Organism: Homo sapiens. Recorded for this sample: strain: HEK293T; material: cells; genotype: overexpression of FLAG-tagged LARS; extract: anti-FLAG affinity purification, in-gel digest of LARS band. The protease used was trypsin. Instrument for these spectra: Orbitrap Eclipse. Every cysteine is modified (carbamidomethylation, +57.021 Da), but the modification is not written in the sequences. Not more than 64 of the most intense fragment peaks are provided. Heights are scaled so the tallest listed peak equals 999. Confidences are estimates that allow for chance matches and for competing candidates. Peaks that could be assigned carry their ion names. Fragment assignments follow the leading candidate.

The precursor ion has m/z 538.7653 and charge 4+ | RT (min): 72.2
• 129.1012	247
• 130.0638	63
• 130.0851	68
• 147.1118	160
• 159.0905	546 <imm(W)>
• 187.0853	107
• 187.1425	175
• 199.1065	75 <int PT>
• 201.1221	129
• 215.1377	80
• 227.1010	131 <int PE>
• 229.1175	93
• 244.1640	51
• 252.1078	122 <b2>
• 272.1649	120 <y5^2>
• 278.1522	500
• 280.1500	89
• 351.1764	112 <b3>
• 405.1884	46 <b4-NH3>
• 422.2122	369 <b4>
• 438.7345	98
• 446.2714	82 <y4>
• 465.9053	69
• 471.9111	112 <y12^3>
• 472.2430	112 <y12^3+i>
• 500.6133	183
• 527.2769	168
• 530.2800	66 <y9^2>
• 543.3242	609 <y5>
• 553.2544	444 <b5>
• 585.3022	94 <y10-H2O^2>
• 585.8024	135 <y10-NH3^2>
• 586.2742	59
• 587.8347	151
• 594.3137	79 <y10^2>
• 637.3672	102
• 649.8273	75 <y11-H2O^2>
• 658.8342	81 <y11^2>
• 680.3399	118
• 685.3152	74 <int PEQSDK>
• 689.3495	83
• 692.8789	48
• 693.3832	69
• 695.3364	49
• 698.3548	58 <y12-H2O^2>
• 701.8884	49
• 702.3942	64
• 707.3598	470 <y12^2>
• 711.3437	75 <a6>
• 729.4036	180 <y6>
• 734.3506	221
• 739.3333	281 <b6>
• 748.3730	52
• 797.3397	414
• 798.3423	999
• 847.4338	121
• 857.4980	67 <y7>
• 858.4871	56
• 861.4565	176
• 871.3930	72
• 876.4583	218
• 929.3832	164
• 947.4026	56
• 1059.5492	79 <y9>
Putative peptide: NHVAMWPEQSDKWPTAVR (0.99)
PTMs: none
Chemical formula: C96H142N28O27S
Calculated mass: 2151.0320 Da
Precursor error: +0.0 ppm
Matched intensity: 46%
Bonds covered: 12 of 17
Organism: Homo sapiens
Neutral mass: 2151.032 Da
Termini: one end was not made by the enzyme
Stretches of unproven order: N1-H2, S10-D11, T15-R18